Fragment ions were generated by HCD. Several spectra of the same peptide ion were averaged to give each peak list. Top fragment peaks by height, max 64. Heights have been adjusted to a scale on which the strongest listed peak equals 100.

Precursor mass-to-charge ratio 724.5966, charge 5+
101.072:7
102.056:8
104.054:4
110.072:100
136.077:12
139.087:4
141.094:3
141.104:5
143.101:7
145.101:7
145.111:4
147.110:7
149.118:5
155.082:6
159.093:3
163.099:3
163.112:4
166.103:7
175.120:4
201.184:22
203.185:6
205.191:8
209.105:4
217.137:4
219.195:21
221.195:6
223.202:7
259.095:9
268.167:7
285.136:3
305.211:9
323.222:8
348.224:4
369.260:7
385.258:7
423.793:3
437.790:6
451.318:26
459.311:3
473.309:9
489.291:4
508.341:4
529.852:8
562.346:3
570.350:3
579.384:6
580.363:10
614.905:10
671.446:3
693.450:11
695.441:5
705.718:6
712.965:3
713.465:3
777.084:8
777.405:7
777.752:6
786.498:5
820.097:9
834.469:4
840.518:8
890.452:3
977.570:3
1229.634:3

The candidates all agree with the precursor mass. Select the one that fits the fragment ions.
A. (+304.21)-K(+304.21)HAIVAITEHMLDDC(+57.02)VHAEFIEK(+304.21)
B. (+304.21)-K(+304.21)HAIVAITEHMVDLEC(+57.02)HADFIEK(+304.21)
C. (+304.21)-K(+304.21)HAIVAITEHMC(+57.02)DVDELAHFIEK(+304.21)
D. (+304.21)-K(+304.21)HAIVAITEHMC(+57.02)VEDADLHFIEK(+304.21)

Option C, (+304.21)-K(+304.21)HAIVAITEHMC(+57.02)DVDELAHFIEK(+304.21).

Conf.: 0.99
Matched peaks:
imm. E: 102.06
imm. M: 104.05
imm. H: 110.07
int HA: 209.11
int HF: 285.14
tag ion: 305.21
b1(2+): 369.26
b2(2+): 437.79
y1: 451.32
b3(2+): 473.31
y5(2+): 489.29
b4(2+): 529.85
y2-H2O: 562.35
b10(3+): 570.35
b5(2+): 579.38
y2: 580.36
b6(2+): 614.91
b7(2+): 671.45
y3: 693.45
b13(3+): 705.72
b8-H2O(2+): 712.97
b8-NH3(2+): 713.47
b15(3+): 777.08
b15(3+)+i: 777.41
b15(3+)+2i: 777.75
b9(2+): 786.50
b16(3+): 820.10
y4: 840.52
y12(2+): 890.45
y5: 977.57
b16(2+): 1229.63